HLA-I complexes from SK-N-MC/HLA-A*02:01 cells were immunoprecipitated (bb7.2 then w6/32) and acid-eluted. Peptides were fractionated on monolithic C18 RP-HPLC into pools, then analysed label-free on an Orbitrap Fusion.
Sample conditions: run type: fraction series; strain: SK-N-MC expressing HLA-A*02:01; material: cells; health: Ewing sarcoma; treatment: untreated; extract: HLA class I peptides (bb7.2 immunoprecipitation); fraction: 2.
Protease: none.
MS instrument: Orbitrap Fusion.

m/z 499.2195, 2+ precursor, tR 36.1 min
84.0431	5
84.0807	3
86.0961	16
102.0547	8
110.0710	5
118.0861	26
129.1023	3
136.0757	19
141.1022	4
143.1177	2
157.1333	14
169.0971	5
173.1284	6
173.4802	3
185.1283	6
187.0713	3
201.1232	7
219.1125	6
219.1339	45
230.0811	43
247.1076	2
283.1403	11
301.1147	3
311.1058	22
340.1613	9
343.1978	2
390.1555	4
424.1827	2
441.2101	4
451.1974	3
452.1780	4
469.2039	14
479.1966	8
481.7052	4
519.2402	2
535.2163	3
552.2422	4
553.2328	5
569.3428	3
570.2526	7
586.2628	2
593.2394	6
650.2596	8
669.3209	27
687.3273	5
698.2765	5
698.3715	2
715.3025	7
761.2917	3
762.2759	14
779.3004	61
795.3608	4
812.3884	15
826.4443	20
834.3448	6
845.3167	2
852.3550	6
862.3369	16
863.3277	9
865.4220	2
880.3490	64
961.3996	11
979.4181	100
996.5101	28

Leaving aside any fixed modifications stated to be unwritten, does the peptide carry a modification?
Yes. Modification entry: oxidation on M2.

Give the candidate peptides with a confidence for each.
YM[Oxidation]PANGETV
Match probability: 99%

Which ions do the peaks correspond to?
84.0431 → imm(E-H2O)
102.0547 → imm(E)
118.0861 → y_1
136.0757 → imm(Y)
141.1022 → internal PA-CO
169.0971 → internal PA
187.0713 → internal GE
201.1232 → y_2-H2O
219.1339 → y_2
247.1076 → b_2-CH4SO
283.1403 → internal PAN
301.1147 → internal NGE
311.1058 → b_2
340.1613 → internal PANG
451.1974 → a_4
469.2039 → internal PANGE
479.1966 → b_4
519.2402 → y_5
570.2526 → internal PANGET
586.2628 → b_6-CH4SO
593.2394 → b_5
650.2596 → b_6
669.3209 → y_7-H2O
687.3273 → y_7
715.3025 → b_7-CH4SO
761.2917 → b_7-H2O
762.2759 → b_7-NH3
779.3004 → b_7
852.3550 → a_8
862.3369 → b_8-H2O
863.3277 → b_8-NH3
880.3490 → b_8